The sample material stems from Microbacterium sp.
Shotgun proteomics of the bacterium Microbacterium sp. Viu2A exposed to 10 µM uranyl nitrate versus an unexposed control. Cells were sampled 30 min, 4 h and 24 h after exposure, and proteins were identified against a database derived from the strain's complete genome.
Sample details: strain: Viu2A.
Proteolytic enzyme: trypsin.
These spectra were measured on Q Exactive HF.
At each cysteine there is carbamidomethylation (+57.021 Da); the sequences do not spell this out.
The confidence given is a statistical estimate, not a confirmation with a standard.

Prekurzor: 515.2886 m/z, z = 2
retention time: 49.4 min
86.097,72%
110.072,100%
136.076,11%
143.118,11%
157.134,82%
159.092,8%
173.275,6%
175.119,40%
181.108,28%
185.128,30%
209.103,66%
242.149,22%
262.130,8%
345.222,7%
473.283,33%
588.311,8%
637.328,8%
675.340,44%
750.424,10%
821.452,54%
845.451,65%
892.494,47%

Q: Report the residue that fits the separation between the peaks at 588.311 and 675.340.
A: The peaks are 87.029 apart, matching serine (S) with residue mass 87.032.

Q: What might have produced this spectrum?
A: ALGLSDAVQR
Posterior probability: 99%
Close rivals: -

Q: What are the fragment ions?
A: 175.119 is y1, 473.283 is y4, 588.311 is y5, 675.340 is y6, 845.451 is y8, 185.128 is b2, 242.149 is b3, 157.134 is a2, 86.097 is immonium L/I